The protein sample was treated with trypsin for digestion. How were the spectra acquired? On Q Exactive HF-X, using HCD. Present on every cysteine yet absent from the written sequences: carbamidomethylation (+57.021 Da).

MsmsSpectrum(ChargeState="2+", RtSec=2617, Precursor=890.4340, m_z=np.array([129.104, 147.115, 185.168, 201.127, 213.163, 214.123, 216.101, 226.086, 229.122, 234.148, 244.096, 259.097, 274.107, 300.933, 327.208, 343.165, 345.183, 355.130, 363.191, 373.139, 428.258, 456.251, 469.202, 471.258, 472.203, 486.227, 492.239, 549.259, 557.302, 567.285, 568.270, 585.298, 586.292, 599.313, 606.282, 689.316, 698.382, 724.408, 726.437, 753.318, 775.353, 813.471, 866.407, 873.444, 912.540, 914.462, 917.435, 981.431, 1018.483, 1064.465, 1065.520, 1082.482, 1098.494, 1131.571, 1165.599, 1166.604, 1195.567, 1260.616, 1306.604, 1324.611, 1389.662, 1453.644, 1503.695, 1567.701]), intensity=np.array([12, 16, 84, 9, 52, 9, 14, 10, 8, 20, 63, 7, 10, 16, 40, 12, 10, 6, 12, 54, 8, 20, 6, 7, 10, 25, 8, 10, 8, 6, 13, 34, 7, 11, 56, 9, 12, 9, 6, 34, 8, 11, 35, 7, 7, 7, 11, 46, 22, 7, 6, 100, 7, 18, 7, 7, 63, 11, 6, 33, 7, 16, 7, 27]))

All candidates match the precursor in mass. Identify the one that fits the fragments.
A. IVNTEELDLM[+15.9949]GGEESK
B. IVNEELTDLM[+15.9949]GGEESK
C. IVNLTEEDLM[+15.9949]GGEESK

B, namely IVNEELTDLM[+15.9949]GGEESK.

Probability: 99%
Peak identities:
* 1082.48 = y10
* 185.17 = a2
* 244.10 = NE internal
* 1195.57 = y11
* 606.28 = y6
* 373.14 = NEE internal
* 213.16 = b2
* 981.43 = y9
* 327.21 = b3
* 866.41 = y8
* 753.32 = y7
* 585.30 = b5
* 1324.61 = y12
* 1567.70 = y14
* 486.23 = NEEL internal
* 1018.48 = y10-CH4SO
* 234.15 = y2
* 456.25 = b4
* 1131.57 = y11-CH4SO
* 1453.64 = y13
* 147.12 = y1
* 216.10 = NE-CO internal
* 568.27 = b5-NH3
* 343.17 = VNE internal
* 698.38 = b6
* 363.19 = y3
* 129.10 = y1-H2O
* 917.44 = y9-CH4SO
* 1260.62 = y12-CH4SO
* 226.09 = NE-H2O internal
* 345.18 = y3-H2O
* 549.26 = y5
* 689.32 = y7-CH4SO
* 214.12 = VN internal
* 201.13 = DL-CO internal
* 492.24 = y4
* 557.30 = a5
* 428.26 = a4
* 229.12 = DL internal
* 775.35 = y14-H2O²⁺
* 259.10 = EE internal
* 1389.66 = y13-CH4SO
* 1503.70 = y14-CH4SO
* 1064.47 = y10-H2O
* 914.46 = b8
* 567.29 = b5-H2O
* 355.13 = NEE-H2O internal
* 1306.60 = y12-H2O